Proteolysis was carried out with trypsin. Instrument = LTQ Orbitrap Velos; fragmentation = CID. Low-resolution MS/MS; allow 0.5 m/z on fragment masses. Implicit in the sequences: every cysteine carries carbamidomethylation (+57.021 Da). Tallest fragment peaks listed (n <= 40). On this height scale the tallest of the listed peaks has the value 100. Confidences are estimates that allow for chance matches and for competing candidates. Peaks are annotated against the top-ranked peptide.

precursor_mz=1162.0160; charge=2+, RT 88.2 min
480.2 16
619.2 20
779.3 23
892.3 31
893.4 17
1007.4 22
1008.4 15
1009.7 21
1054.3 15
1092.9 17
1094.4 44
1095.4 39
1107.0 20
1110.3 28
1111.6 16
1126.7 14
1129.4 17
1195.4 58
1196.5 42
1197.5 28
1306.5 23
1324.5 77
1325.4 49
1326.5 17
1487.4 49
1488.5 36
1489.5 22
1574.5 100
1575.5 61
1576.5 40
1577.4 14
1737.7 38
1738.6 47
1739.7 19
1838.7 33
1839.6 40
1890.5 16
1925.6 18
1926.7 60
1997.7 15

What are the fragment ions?
619.2 is y5; 779.3 is y6 +C; 892.3 is y7 +L; 1007.4 is y8 +D; 1094.4 is y9 +S; 1195.4 is y10 +T; 1324.5 is y11 +E; 1487.4 is y12 +Y; 1574.5 is y13 +S; 1737.7 is y14 +Y; 1838.7 is y15 +T; 1925.6 is y16 +S; 1111.6 is y19++ +PQA; 1306.5 is y11-H2O; 1110.3 is b10-H2O; 1054.3 is y18-H2O++ or y18-NH3++; 893.4 is y7 iso1; 1008.4 is y8 iso1; 1196.5 is y10 iso1; 1325.4 is y11 iso1; 1488.5 is y12 iso1; 1575.5 is y13 iso1; 1738.6 is y14 iso1

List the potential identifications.
TPQASTYSYETSDLCYTAEK[+8.0142], very high, 99%